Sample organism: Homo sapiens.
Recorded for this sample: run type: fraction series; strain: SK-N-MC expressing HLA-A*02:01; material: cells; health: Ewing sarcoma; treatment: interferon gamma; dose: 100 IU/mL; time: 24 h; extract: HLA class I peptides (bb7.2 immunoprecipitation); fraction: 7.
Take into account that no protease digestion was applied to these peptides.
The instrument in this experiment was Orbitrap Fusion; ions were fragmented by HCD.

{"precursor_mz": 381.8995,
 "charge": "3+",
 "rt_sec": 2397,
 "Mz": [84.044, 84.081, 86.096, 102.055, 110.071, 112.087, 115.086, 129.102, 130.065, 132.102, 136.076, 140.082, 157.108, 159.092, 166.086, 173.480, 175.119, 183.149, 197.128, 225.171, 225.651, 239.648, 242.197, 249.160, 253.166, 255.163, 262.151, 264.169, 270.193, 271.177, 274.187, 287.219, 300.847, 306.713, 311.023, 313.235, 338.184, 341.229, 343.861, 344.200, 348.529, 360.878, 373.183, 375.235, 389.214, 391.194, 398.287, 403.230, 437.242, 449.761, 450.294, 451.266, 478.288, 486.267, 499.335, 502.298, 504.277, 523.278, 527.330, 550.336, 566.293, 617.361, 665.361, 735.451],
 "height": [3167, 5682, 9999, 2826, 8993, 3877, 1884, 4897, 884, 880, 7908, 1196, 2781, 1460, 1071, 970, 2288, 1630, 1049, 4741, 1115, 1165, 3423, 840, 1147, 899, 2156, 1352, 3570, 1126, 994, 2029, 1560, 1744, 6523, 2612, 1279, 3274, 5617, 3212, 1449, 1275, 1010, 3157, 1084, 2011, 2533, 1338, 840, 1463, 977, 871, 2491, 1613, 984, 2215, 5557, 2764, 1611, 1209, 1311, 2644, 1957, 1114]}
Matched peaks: 132.102 y1, 375.235 y3, 504.277 y4, 617.361 y5, 270.193 b2, 398.287 b3, 527.330 b4, 264.169 b4 2+, 271.177 y2-NH3, 486.267 y4-H2O, 253.166 b2-NH3, 255.163 b4-H2O 2+, 242.197 a2, 499.335 a4, 373.183 int(ESR), 84.044 imm. E-H2O, 84.081 imm. K-NH3, 86.096 imm. L/I, 102.055 imm. E, 112.087 imm. R-NH3
Match: RLKELESRL
Confidence: very high
Mods: none
Chemical formula: C49H90N16O15
Monoisotopic mass: 1142.6772 Da
Precursor mass error: -0.4 ppm
Bond coverage: 6 of 8
From protein: rRNA N(6)-adenosine-methyltransferase METTL5 (METTL5, Q9NRN9)
Organism: Homo sapiens
Observed mass: 1142.677 Da
Residues the ladder does not order: R1-L2, S7-R8
Apparently also in the isolation window: RLAHYIDRV [z=3] - 274.187 y2, 341.229 b3, 389.214 y3, 478.288 b4, 502.298 y4, 665.361 y5